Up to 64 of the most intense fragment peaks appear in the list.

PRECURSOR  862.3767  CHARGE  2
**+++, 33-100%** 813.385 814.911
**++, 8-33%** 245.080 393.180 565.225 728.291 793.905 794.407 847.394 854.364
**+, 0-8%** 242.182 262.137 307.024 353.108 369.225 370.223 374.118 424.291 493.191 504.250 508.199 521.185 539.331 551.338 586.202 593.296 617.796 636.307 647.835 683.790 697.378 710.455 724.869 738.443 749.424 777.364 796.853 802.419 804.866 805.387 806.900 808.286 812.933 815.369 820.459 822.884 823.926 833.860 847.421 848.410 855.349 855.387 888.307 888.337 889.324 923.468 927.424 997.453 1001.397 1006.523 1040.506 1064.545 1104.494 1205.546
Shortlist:
1. KIS[Phospho]LNSLC[Carbamidomethyl]YGDMDK (confidence 0.80)
2. KISLNS[Phospho]LC[Carbamidomethyl]YGDMDK (confidence 0.15)
Protein match: Copine-3 (CPNE3, O75131); Taxon: Homo sapiens
Annotated peaks under the best match: b2 = 242.182, y2 = 262.137, y3 = 393.180, b4-98 = 424.291, b4-18 = 504.250, y4 = 508.199, y5 = 565.225, b5 = 636.307, y6 = 728.291, b7-98 = 738.443, parent-98^2 = 813.385, y7 = 888.337, y8 = 1001.397

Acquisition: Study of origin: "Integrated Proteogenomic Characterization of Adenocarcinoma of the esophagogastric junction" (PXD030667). The sample analysed here came from Homo sapiens. Tissue ground in liquid nitrogen, Triton X-100 lysis, TCA precipitation, trypsin digestion; IMAC phosphopeptide enrichment for phosphoproteome; nanoElute nanoLC on 25 cm C18 column, timsTOF Pro in PASEF mode. Protease: trypsin.